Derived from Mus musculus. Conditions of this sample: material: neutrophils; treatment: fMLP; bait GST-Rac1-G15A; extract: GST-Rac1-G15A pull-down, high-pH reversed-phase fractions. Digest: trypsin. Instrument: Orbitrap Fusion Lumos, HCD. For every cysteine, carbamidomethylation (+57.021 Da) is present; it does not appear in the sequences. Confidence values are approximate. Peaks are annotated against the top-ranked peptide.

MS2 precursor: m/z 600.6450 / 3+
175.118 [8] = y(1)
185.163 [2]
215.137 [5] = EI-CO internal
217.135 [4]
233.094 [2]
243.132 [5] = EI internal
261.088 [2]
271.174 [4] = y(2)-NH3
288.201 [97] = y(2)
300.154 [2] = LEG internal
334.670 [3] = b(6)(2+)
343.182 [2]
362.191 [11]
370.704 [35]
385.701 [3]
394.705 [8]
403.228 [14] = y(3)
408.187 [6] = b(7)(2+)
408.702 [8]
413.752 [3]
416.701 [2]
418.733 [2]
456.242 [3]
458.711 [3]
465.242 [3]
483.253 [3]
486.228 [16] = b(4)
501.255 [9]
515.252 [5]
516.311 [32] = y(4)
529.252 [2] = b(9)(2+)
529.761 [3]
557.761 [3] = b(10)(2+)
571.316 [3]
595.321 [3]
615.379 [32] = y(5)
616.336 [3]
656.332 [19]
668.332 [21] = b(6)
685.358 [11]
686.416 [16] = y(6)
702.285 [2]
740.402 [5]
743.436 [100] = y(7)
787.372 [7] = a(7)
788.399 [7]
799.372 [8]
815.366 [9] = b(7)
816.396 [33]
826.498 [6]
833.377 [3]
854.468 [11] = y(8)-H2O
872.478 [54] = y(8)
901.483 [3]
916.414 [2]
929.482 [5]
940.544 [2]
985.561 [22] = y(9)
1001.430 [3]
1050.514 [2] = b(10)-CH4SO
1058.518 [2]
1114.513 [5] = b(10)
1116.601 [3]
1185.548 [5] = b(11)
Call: ERAEIS(-h2o)M(ox)LEGAVLDIR
Probability: 85%
PTMs: dehydration on S6 and oxidation on M7
Theoretical neutral mass: 1798.9247 Da
Bonds covered: 11 of 15
From protein: Glutathione S-transferase class-mu 26 kDa isozyme (P08515)
Organism: Schistosoma japonicum
Neutral mass: 1798.913 Da